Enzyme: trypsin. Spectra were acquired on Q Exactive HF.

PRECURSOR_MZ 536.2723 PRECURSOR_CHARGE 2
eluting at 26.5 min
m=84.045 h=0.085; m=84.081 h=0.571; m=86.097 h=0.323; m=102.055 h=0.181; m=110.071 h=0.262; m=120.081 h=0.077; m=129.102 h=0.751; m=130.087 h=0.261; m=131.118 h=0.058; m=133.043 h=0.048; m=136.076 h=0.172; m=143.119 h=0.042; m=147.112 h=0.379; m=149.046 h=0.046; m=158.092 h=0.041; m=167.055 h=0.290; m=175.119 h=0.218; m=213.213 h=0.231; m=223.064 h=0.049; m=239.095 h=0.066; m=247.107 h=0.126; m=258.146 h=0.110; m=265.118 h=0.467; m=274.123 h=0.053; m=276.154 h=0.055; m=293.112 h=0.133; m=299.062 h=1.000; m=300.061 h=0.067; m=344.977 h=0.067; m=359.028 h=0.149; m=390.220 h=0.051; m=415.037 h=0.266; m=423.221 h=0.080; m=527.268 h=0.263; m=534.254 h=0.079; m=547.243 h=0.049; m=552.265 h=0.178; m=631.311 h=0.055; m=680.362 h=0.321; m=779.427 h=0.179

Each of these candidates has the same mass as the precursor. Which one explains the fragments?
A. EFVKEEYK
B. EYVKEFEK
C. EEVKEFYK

B.

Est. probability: 0.99
Annotation:
129.102  y1-H2O
84.081  immonium K-NH3
265.118  a2
147.112  y1
680.362  y5
527.268  prec-H2O++
130.087  y1-NH3
102.055  a1
779.427  y6
552.265  y4
136.076  immonium Y
293.112  b2
258.146  y2-H2O
84.045  immonium E-H2O
423.221  y3
534.254  y4-H2O
120.081  immonium F
631.311  b5-H2O
276.154  y2
390.220  y6++